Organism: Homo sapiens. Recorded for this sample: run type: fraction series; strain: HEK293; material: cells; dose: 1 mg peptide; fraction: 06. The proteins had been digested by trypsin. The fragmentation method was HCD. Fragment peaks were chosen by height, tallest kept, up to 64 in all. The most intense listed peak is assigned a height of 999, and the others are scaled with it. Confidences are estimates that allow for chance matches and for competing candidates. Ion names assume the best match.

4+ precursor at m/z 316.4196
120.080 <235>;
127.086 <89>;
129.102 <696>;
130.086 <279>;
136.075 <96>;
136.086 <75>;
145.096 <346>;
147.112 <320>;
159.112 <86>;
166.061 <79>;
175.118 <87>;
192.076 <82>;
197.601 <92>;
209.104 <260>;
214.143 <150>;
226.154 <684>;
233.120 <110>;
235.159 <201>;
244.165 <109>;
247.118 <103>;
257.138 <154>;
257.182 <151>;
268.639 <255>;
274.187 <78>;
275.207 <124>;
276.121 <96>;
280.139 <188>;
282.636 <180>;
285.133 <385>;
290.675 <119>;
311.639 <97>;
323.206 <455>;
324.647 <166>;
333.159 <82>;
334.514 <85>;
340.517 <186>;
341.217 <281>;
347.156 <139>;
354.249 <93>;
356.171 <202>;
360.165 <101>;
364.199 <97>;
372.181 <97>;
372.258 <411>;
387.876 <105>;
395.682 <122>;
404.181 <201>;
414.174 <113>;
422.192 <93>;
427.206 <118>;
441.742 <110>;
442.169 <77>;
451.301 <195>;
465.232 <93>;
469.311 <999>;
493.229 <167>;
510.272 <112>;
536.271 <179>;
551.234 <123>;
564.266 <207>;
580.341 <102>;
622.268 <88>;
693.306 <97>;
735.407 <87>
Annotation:
120.080	imm. F
129.102	y1-H2O
130.086	y1-NH3
145.096	a2
147.112	y1
235.159	y4(2+)
275.207	y2
280.139	AAH internal
290.675	y5-H2O(2+)
323.206	PPK internal
333.159	b6(2+)
340.517	y8(3+)
354.249	y3-H2O
356.171	AHF internal
364.199	y9(3+)
372.258	y3
387.876	y10(3+)
414.174	FHE internal
422.192	HFH internal
427.206	AAHF internal
441.742	y7(2+)
451.301	y4-H2O
469.311	y4
493.229	AHFH internal
510.272	y8(2+)
551.234	HFHE internal
580.341	y5-H2O
735.407	y6
Candidate: TAAHFHEPPKK [99%]
Mods: none
Formula: C58H87N17O15
Monoisotopic mass: 1261.6568 Da
Precursor error: -5.9 ppm
Share of listed intensity explained: 54%
Cleavages seen: 10 of 10
Source protein: Probable RNA-binding protein 19 (RBM19, Q9Y4C8)
Position in protein: 923-933
Protein's organism: Homo sapiens
Residues the ladder does not order: none